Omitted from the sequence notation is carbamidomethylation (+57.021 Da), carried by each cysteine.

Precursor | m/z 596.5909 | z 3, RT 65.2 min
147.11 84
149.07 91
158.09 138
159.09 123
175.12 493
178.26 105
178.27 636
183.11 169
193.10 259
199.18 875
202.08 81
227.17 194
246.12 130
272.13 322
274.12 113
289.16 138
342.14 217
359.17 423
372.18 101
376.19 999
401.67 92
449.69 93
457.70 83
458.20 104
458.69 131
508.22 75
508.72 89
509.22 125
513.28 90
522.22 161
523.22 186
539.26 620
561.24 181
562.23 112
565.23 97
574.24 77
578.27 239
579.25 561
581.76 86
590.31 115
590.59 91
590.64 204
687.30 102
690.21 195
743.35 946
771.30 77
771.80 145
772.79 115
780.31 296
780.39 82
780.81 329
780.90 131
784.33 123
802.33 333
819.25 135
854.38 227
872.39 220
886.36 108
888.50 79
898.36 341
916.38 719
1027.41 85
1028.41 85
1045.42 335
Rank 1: LISWYDNEFGYSNR plus an aluminium ion in place of three protons (+23.958 Da), site not determined
How sure: highly likely
Observed mass: 1786.751 Da
Fragment ions: 158.09 -> y1-NH3+ | 159.09 -> imm(W) | 175.12 -> y1+ | 199.18 -> a2+ | 202.08 -> int SN | 227.17 -> b2+ | 246.12 -> int SW-CO | 272.13 -> y2-NH3+ | 274.12 -> int SW | 289.16 -> y2+ | 359.17 -> y3-NH3+ | 372.18 -> y6++ | 376.19 -> y3+ | 539.26 -> y4+ | 578.27 -> y5-H2O+ | 579.25 -> y5-NH3+ | 743.35 -> y6+ | 784.33 -> b6-H2O+ | 802.33 -> b6+ | 854.38 -> y7-H2O+ | 872.39 -> y7+ | 898.36 -> b7-H2O+ | 916.38 -> b7+ | 1027.41 -> b8-H2O+ | 1028.41 -> b8-H2O+ isotope | 1045.42 -> b8+

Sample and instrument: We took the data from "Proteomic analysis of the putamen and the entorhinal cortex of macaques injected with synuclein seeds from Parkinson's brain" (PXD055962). Sample conditions: organism: Papio (baboon). The digesting enzyme was trypsin. Acquisition details: instrument Orbitrap Fusion Lumos, fragmentation HCD.